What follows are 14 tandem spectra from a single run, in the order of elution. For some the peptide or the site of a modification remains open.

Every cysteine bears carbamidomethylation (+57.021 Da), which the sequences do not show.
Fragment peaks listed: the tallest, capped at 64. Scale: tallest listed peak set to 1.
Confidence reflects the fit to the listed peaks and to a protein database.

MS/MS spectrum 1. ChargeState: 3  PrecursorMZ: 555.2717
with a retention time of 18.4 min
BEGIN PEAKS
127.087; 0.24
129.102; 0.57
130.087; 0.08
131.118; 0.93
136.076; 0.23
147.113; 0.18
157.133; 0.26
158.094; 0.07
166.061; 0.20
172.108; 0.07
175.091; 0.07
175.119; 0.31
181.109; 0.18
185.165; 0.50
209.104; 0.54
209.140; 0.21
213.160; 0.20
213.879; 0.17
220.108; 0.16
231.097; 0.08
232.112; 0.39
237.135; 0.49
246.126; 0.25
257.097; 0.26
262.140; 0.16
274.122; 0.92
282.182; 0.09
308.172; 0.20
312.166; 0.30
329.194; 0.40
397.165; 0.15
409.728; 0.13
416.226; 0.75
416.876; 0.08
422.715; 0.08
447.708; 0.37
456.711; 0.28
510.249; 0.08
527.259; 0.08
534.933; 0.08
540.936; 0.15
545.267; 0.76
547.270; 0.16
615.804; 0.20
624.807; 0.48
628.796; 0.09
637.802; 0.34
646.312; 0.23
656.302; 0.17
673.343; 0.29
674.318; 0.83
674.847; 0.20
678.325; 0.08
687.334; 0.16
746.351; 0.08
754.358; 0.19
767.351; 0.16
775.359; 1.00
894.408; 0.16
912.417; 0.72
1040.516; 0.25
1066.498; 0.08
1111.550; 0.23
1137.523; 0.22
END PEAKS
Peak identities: 775.359 (y7); 274.122 (b2); 545.267 (y5); 416.226 (y4); 912.417 (y8); 209.104 (internal-HA); 237.135 (internal-VH); 329.194 (y3); 447.708 (y8-H2O²⁺); 637.802 (y11-NH3²⁺); 175.119 (y1); 312.166 (y3-NH3); 456.711 (y8²⁺); 246.126 (a2); 646.312 (y11²⁺); 1137.523 (y10-NH3); 209.140 (internal-VH-CO); 308.172 (internal-VHA); 181.109 (internal-HA-CO); 656.302 (y6-H2O); 894.408 (y8-H2O); 767.351 (y13-NH3²⁺); 687.334 (y12-NH3²⁺); 397.165 (internal-CVH); 1066.498 (y9-NH3); 231.097 (internal-TE); 527.259 (y5-H2O); 510.249 (b4); 158.094 (y1-NH3)
Ranked matches: {"LCVHAK(+43.01)HTEESPGR": "40%", "(+43.01)-LCVHAKHTEESPGR": "15%"}
The doubt is over which residue is modified.

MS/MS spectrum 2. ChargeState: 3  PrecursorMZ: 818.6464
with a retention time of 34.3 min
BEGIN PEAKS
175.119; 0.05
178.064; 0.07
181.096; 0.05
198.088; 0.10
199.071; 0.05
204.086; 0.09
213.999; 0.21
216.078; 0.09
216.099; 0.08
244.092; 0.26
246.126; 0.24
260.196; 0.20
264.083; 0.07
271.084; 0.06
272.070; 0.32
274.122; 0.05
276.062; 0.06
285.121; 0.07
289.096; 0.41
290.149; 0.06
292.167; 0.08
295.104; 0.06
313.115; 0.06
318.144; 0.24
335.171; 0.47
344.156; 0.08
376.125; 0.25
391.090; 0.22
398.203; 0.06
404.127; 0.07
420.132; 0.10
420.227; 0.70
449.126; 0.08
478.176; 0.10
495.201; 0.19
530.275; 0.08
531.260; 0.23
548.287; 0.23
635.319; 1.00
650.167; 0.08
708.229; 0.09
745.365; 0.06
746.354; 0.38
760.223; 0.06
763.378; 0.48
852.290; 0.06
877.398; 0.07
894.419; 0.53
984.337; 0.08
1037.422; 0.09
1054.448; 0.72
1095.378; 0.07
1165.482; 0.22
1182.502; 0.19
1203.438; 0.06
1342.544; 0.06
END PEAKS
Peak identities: 635.319 (y5); 1054.448 (y8); 420.227 (y3); 894.419 (y7); 763.378 (y6); 335.171 (b2); 289.096 (internal-QC); 746.354 (y6-NH3); 244.092 (internal-DQ); 246.126 (internal-CI-CO); 318.144 (b2-NH3); 531.260 (y4-NH3); 548.287 (y4); 1165.482 (y9-NH3); 391.090 (internal-CDD); 260.196 (y2); 495.201 (b3); 1182.502 (y9); 198.088 (internal-QS-H2O); 478.176 (b3-NH3); 708.229 (b5-NH3); 1037.422 (y8-NH3); 216.099 (internal-QS); 984.337 (b8); 344.156 (internal-QSQ); 449.126 (internal-CQC); 530.275 (y4-H2O); 1095.378 (b9-NH3); 877.398 (y7-NH3); 852.290 (b7-NH3); 1342.544 (y10); 745.365 (y6-H2O); 274.122 (internal-CI)
Ranked matches: {"YK(+43.01)CDDGSDQCQCMQSQCIK": "90%"}
Elemental formula: C93H148N30O38S5

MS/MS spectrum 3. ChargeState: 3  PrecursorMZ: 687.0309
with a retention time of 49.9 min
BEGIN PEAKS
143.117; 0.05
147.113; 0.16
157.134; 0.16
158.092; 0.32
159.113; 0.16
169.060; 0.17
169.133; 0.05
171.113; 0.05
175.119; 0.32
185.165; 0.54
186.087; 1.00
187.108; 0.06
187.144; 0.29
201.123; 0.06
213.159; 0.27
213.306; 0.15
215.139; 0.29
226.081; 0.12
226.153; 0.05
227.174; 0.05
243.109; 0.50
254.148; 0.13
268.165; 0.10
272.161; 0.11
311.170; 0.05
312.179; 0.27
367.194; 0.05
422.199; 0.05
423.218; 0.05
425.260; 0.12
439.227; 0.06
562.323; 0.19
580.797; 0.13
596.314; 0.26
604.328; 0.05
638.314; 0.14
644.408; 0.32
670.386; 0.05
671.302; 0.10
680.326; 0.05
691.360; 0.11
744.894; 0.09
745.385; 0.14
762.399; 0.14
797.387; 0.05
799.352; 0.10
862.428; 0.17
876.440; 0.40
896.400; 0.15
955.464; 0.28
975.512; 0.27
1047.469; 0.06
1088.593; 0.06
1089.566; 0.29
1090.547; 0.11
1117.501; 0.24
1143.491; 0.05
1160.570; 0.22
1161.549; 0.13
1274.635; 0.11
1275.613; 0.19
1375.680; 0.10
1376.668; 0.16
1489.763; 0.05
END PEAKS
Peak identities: 186.087 (b2); 243.109 (b3); 876.440 (y7); 158.092 (a2); 175.119 (y1); 215.139 (internal-LT); 187.144 (internal-LT-CO); 1089.566 (y9); 975.512 (y8); 312.179 (y2); 1160.570 (y10); 562.323 (y4); 1275.613 (y11); 169.060 (b2-NH3); 1376.668 (y12); 762.399 (y6); 745.385 (y13²⁺); 638.314 (y11²⁺); 580.797 (y10²⁺); 254.148 (internal-GLT-H2O); 425.260 (y3); 226.081 (b3-NH3); 691.360 (y5); 272.161 (internal-GLT); 439.227 (b5-H2O); 171.113 (internal-GL); 680.326 (y12-NH3²⁺); 227.174 (internal-IL); 143.117 (internal-GL-CO); 1489.763 (y13)
Ranked matches: {"NAGLTILTN(+0.98)ANVNAEHIHR": "85%", "NAGLTILTNAN(+0.98)VNAEHIHR": "10%"}
The doubt is over which residue is modified.
Elemental formula: C87H143N29O29

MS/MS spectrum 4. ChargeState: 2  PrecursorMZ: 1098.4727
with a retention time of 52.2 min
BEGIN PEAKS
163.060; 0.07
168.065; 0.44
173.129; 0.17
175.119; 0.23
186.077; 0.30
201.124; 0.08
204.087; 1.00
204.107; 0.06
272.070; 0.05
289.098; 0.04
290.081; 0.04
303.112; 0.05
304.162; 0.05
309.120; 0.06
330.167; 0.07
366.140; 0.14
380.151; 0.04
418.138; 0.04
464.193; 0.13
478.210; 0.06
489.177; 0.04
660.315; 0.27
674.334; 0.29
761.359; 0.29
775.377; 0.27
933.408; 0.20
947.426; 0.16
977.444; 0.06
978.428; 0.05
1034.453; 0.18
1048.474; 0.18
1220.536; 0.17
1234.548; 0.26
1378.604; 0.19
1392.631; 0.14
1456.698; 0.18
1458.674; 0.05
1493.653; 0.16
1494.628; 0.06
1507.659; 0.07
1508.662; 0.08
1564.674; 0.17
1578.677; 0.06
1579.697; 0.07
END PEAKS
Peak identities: no assignments
Ranked matches: none found

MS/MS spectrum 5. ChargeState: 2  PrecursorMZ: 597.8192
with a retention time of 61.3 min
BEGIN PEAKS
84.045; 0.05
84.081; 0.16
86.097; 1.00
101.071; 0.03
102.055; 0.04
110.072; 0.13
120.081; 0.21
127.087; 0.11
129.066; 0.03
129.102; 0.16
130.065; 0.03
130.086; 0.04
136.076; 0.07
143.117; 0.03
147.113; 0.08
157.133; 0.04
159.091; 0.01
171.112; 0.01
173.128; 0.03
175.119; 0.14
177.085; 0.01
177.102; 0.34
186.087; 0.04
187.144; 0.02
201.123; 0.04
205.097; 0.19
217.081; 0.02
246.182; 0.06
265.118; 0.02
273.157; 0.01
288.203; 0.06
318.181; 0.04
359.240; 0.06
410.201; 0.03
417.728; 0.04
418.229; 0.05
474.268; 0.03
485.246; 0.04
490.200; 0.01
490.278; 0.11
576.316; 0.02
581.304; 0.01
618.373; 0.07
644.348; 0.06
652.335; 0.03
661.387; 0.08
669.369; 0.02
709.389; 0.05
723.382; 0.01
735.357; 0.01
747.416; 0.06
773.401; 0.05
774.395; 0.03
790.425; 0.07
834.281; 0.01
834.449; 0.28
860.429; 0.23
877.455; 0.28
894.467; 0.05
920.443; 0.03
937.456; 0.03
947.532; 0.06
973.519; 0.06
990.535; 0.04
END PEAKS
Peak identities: 86.097 (Imm-L/I); 177.102 (a2); 877.455 (y7); 860.429 (y7-NH3); 120.081 (Imm-F); 205.097 (b2); 175.119 (y1); 490.278 (y4); 661.387 (y5); 790.425 (y6); 359.240 (y3); 644.348 (y5-NH3); 973.519 (y8-NH3); 288.203 (y2); 773.401 (y6-NH3); 84.045 (Imm-E-H2O); 201.123 (internal-IS); 990.535 (y8); 102.055 (Imm-E); 318.181 (b3); 173.128 (internal-IS-CO); 217.081 (internal-SE)
Ranked matches: {"GFISEK(+43.01)MALR": "90%"}
Elemental formula: C52H87N15O15S

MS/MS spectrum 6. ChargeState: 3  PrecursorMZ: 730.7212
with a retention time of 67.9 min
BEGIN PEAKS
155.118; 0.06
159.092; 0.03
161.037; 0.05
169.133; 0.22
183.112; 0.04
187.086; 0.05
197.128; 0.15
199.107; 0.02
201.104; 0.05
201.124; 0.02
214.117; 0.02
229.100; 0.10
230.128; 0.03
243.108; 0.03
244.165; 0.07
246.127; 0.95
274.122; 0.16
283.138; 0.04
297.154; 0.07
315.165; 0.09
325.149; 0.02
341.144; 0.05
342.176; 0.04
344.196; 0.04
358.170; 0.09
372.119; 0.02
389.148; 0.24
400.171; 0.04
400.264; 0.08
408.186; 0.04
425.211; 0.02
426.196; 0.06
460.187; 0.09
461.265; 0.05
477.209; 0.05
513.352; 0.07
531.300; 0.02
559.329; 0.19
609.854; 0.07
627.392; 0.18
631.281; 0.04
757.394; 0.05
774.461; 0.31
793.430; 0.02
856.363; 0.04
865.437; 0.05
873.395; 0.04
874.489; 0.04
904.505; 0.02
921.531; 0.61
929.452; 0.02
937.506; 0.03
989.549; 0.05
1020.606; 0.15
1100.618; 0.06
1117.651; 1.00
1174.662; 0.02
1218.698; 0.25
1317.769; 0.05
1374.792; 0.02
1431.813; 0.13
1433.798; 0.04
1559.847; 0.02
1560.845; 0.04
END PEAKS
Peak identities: 1117.651 (y9); 246.127 (a2); 921.531 (y7); 774.461 (y6); 1218.698 (y10); 389.148 (b3); 169.133 (internal-PV-CO); 559.329 (y9²⁺); 627.392 (y5); 274.122 (b2); 197.128 (internal-PV); 1020.606 (y8); 1431.813 (y13); 358.170 (internal-DAK(+43.01)); 315.165 (internal-GGVT); 460.187 (b4); 400.264 (y3); 244.165 (y2); 513.352 (y4); 609.854 (y10²⁺); 1100.618 (y9-NH3); 461.265 (y7²⁺); 1317.769 (y11); 400.171 (b7-NH3²⁺); 856.363 (b8-NH3); 873.395 (b8); 631.281 (b5); 342.176 (internal-QGGV); 183.112 (internal-VT-H2O); 344.196 (internal-PVF); 243.108 (internal-QGG); 199.107 (internal-TP); 1374.792 (y12); 201.124 (internal-VT); 904.505 (y7-NH3); 1559.847 (y14); 214.117 (internal-GGV); 531.300 (internal-FNIR)
Ranked matches: {"CIDAK(+43.01)QGGVTPVFFNIRPK": "90%"}
Elemental formula: C98H156N28O27S

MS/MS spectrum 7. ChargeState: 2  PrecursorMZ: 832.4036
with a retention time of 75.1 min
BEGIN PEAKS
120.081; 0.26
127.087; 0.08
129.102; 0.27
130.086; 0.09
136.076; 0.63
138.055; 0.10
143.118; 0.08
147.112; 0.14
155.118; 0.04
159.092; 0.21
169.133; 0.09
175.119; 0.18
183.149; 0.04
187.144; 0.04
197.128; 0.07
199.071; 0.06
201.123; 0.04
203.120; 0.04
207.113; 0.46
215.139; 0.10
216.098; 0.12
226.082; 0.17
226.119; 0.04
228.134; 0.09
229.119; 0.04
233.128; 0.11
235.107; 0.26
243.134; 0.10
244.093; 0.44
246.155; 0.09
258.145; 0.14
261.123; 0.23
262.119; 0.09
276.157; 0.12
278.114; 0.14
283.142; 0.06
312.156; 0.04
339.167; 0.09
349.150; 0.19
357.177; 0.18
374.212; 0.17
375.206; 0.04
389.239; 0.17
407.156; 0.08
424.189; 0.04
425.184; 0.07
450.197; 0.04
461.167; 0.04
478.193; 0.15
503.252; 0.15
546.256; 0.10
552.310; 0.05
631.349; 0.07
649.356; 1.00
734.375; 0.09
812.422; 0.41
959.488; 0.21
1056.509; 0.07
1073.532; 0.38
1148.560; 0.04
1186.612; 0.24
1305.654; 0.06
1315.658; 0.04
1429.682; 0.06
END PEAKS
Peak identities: 649.356 (y5); 136.076 (Imm-Y); 207.113 (a2); 244.093 (internal-NE); 812.422 (y6); 1073.532 (y8); 129.102 (y1-H2O); 120.081 (Imm-F); 235.107 (b2); 1186.612 (y9); 261.123 (internal-YP); 959.488 (y7); 349.150 (b3); 357.177 (internal-NEL); 226.082 (internal-NE-H2O); 389.239 (y3); 503.252 (internal-PYLE); 478.193 (b4); 278.114 (internal-YN); 258.145 (y2-H2O); 147.112 (y1); 276.157 (y2); 216.098 (internal-NE-CO); 233.128 (internal-YP-CO); 243.134 (internal-EL); 215.139 (internal-EL-CO); 130.086 (y1-NH3); 262.119 (internal-NF); 339.167 (internal-NEL-H2O); 228.134 (internal-LN); 407.156 (internal-YNE); 631.349 (y5-H2O); 425.184 (internal-NFY); 1056.509 (y8-NH3); 1429.682 (y11); 552.310 (y4); 461.167 (b4-NH3); 375.206 (internal-LNF); 1315.658 (y10); 424.189 (internal-YPY); 450.197 (a4)
Ranked matches: {"AYNELNFYPYLEK": "75%"}

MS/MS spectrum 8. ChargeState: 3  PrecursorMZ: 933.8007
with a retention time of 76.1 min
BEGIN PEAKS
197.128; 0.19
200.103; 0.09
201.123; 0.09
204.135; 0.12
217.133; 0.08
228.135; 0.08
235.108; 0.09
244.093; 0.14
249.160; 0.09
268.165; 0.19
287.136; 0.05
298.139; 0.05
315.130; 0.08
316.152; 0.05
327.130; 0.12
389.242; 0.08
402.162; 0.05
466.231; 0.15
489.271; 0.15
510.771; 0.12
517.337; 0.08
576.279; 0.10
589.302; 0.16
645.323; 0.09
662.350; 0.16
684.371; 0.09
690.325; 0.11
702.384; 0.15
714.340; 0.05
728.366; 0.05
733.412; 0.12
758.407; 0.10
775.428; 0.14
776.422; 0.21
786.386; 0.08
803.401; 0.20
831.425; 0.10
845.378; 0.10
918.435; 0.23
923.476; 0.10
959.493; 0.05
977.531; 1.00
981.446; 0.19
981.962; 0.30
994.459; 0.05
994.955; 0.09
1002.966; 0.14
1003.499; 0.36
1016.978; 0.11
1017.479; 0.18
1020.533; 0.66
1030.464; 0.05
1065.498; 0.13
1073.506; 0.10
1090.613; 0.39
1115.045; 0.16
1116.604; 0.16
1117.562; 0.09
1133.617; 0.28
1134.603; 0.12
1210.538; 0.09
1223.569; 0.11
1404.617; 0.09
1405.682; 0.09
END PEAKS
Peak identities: 1020.533 (y8); 1003.499 (y8-NH3); 1133.617 (y9); 918.435 (b8); 776.422 (y6); 803.401 (b7); 1116.604 (y9-NH3); 1065.498 (b9); 510.771 (y8²⁺); 1223.569 (b11); 690.325 (b6); 758.407 (y6-H2O); 923.476 (y7); 576.279 (b5); 315.130 (internal-AQD); 786.386 (b7-NH3); 389.242 (y3); 316.152 (internal-DTV); 402.162 (internal-SAQD); 287.136 (internal-SAQ); 298.139 (internal-DTV-H2O)
Ranked matches: {"GFNKENIDFSAQDTVLPFSEK(+43.01)LEK": "30%"}

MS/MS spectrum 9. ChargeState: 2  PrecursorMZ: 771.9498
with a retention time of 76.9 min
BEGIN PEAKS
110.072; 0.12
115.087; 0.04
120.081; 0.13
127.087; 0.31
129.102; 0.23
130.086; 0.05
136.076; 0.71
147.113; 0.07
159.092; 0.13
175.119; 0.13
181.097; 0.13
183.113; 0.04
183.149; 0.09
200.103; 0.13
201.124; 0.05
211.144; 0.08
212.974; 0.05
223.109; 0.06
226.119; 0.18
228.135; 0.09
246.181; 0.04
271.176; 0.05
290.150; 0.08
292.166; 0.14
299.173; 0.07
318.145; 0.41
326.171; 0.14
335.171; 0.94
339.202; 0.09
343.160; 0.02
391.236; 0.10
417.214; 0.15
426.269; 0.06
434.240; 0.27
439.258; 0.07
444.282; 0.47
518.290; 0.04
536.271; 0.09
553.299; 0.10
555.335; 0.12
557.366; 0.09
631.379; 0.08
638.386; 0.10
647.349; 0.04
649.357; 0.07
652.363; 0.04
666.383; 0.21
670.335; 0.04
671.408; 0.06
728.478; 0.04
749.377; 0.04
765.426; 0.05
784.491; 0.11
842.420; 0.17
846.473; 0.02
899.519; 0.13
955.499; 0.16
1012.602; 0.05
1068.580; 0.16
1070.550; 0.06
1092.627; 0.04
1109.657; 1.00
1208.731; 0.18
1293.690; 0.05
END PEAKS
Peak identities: 1109.657 (y10); 335.171 (b2); 136.076 (Imm-Y); 444.282 (y4); 318.145 (b2-NH3); 434.240 (b3); 129.102 (y1-H2O); 666.383 (internal-PLDLNL); 1208.731 (y11); 417.214 (b3-NH3); 326.171 (internal-PLD); 899.519 (y8); 555.335 (y10²⁺); 784.491 (y7); 553.299 (internal-PLDLN); 228.135 (internal-LN); 183.149 (internal-PL-CO); 557.366 (y5); 211.144 (internal-PL); 439.258 (internal-PLDL); 147.113 (y1); 649.357 (b11²⁺); 671.408 (y6); 426.269 (y4-H2O); 201.124 (internal-TV); 130.086 (y1-NH3); 1012.602 (y9); 271.176 (internal-K(+43.01)V); 1092.627 (y10-NH3); 246.181 (y2); 183.113 (internal-TV-H2O); 343.160 (internal-DLN)
Ranked matches: {"YK(+43.01)VPLDLNLPTVK": "90%"}
Elemental formula: C72H119N17O20

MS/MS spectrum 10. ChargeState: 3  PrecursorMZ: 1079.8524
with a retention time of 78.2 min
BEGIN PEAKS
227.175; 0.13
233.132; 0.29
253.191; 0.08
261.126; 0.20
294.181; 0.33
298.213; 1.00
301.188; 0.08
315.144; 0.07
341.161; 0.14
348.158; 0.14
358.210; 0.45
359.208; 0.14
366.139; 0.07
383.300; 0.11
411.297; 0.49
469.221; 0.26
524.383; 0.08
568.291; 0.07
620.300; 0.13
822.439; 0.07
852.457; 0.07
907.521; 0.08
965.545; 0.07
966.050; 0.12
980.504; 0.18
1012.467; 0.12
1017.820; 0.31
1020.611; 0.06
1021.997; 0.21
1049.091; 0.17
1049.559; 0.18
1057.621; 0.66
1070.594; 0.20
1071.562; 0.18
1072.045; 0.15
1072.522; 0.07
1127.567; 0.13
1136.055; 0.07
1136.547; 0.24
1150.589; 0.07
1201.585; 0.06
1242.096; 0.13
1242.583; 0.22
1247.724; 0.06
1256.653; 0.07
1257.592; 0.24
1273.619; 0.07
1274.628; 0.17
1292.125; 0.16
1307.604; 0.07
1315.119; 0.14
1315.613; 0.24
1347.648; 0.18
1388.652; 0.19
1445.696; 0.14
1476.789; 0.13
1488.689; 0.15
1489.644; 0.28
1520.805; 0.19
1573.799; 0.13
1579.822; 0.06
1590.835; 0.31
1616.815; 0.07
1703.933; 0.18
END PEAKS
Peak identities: 233.132 (a2); 1315.613 (y24²⁺ M+1); 1136.547 (y21²⁺ M+1); 1257.592 (y23²⁺); 1021.997 (y19²⁺); 261.126 (b2); 1388.652 (y25²⁺); 1488.689 (y27²⁺); 1315.119 (y24²⁺); 348.158 (b3); 1136.055 (y21²⁺)
Ranked matches: {"M(+15.99)ISLFDNEEVGSESAQGAASSFQEYVLRR with an M+1 precursor": "90%"}
Elemental formula: C138H214N38O50S

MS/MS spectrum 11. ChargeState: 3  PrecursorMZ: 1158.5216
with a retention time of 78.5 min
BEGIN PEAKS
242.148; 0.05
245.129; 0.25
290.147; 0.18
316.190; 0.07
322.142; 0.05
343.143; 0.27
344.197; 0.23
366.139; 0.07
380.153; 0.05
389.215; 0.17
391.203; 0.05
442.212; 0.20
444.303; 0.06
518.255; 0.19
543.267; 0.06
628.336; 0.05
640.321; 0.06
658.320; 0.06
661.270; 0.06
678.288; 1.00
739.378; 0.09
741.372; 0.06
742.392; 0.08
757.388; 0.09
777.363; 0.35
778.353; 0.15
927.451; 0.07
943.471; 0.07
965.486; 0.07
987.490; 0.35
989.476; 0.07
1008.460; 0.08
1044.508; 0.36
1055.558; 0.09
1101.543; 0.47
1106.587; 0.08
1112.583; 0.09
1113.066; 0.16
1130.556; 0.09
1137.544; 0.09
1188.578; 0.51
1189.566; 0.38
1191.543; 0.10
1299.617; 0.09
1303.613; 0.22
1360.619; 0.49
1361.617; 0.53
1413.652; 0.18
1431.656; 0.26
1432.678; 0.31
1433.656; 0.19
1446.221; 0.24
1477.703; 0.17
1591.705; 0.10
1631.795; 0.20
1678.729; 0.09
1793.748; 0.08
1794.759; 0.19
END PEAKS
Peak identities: 678.288 (y5); 1361.617 (y13 M+1); 1188.578 (y11); 1360.619 (y13); 1101.543 (y10); 1044.508 (y9); 777.363 (y6); 987.490 (y8); 1432.678 (b13-H2O); 343.143 (internal-PNM); 1431.656 (y14); 1303.613 (y12); 442.212 (internal-PNMV); 1433.656 (b13-NH3); 1794.759 (y17 M+1); 518.255 (y4); 1413.652 (y14-H2O); 290.147 (y2); 389.215 (y3); 1591.705 (y15); 739.378 (b7-H2O); 757.388 (b7); 1678.729 (y16); 1793.748 (y17); 316.190 (b3); 661.270 (y5-NH3); 640.321 (b6-H2O); 658.320 (b6)
Ranked matches: {"TLTPNMVCAGYLEGGIDSCAGDSGGPLVCEVDR with an M+3 precursor": "99%"}
Elemental formula: C142H228N40O53S4

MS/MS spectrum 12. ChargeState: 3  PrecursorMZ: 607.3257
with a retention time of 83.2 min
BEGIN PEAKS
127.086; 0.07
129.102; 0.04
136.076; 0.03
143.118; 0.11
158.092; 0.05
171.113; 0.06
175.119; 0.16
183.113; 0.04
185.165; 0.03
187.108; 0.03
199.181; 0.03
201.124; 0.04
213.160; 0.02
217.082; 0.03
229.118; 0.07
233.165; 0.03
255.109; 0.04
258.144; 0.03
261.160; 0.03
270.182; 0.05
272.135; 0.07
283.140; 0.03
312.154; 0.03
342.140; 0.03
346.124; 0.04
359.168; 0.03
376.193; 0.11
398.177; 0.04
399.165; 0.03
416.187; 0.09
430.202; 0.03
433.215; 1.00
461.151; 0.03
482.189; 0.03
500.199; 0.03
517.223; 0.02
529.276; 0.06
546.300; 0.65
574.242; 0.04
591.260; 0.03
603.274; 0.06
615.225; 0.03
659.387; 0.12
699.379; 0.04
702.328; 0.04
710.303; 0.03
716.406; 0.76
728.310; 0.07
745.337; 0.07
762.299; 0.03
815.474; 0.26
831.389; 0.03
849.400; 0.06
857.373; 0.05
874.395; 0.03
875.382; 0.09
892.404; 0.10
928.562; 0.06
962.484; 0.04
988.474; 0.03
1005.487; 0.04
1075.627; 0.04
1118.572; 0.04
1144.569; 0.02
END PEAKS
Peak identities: 433.215 (y4); 716.406 (y7); 546.300 (y5); 815.474 (y8); 175.119 (y1); 659.387 (y6); 376.193 (y3); 143.118 (internal-GI-CO); 892.404 (b7); 416.187 (y4-NH3); 875.382 (b7-NH3); 728.310 (b6-NH3); 272.135 (y2-NH3); 229.118 (b2); 745.337 (b6); 529.276 (y5-NH3); 928.562 (y9); 171.113 (internal-GI); 158.092 (y1-NH3); 270.182 (internal-LVG); 201.124 (a2); 1005.487 (b8); 1075.627 (y10); 699.379 (y7-NH3); 261.160 (internal-FL); 185.165 (internal-LV-CO); 874.395 (b7-H2O); 258.144 (internal-LGS); 359.168 (y3-NH3); 233.165 (internal-FL-CO); 213.160 (internal-LV); 517.223 (internal-SQE(+43.99)K)
Ranked matches: {"LDSQE(+43.99)KFLVGILGSNR": "45%"}

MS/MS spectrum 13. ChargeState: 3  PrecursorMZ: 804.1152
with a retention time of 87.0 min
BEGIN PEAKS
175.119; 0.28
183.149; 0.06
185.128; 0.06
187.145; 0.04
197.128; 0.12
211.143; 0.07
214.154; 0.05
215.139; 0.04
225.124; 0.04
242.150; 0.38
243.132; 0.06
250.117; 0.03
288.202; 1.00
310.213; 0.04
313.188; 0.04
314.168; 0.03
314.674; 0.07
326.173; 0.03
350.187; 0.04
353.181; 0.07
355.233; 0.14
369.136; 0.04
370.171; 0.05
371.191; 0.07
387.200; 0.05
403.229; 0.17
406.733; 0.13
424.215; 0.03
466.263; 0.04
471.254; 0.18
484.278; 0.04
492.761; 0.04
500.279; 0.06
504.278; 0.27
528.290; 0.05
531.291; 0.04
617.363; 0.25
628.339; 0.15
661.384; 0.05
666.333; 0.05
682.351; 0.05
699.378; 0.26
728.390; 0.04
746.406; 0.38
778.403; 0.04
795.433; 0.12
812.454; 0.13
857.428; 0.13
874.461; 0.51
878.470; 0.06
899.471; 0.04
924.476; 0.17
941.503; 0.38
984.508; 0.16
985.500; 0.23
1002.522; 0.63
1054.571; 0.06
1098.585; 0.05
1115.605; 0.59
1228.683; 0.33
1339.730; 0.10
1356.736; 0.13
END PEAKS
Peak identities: 288.202 (y2); 1002.522 (y8); 1115.605 (y9); 874.461 (y7); 746.406 (y6); 242.150 (internal-QL); 941.503 (b8); 1228.683 (y10); 175.119 (y1); 504.278 (y4); 699.378 (b6); 617.363 (y5); 985.500 (y8-NH3); 471.254 (b8²⁺); 924.476 (b8-NH3); 403.229 (y3); 984.508 (y8-H2O); 628.339 (b5); 355.233 (internal-IQL); 1356.736 (y11); 857.428 (y7-NH3); 406.733 (b7²⁺); 812.454 (b7); 795.433 (b7-NH3); 197.128 (internal-LT-H2O); 1339.730 (y11-NH3); 353.181 (internal-EIQ-H2O); 371.191 (internal-EIQ); 314.674 (b5²⁺); 500.279 (b4); 185.128 (internal-AL); 243.132 (internal-LE); 1054.571 (b9); 370.171 (b3-NH3); 682.351 (b6-NH3); 214.154 (internal-QL-CO); 1098.585 (y9-NH3); 387.200 (b3); 484.278 (internal-LEIQ); 215.139 (internal-LT); 350.187 (b6²⁺); 313.188 (internal-LQA); 492.761 (y8-H2O²⁺); 728.390 (y6-H2O); 187.145 (internal-LT-CO); 225.124 (internal-LE-H2O); 314.168 (internal-ALE)
Ranked matches: {"(+43.01)-KSQLQALEIQLLQQELTDLR": "50%", "K(+43.01)SQLQALEIQLLQQELTDLR": "35%"}
The doubt is over which residue is modified.

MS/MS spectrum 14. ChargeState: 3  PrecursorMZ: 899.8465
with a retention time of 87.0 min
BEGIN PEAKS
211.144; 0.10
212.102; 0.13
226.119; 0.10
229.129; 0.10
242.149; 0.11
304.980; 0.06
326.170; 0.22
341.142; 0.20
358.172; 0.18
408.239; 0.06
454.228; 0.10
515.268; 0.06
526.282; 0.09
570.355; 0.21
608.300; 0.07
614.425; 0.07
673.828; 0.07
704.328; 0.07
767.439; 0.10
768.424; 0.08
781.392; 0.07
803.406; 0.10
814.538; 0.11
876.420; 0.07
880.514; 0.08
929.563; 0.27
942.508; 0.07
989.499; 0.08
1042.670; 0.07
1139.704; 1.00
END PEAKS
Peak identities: 1139.704 (y10); 929.563 (y8); 326.170 (internal-PLD); 570.355 (y10²⁺); 341.142 (b3-NH3); 358.172 (b3); 212.102 (b2-NH3); 242.149 (internal-LQ); 814.538 (y7); 211.144 (internal-PL); 229.129 (b2); 454.228 (b4-NH3); 1042.670 (y9); 673.828 (b12²⁺); 942.508 (b17²⁺); 614.425 (y5)
Ranked matches: {"GK(+43.01)ELTAIM(+15.99)EKGELVPLDTVLQLLK": "30%", "(+43.01)-GKELTAIM(+15.99)EKGELVPLDTVLQLLK": "5%"}
The doubt is over which residue is modified.

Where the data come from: Material from Dreissena polymorpha was analysed. The digestion used trypsin. Mass spectrometer: Q Exactive HF.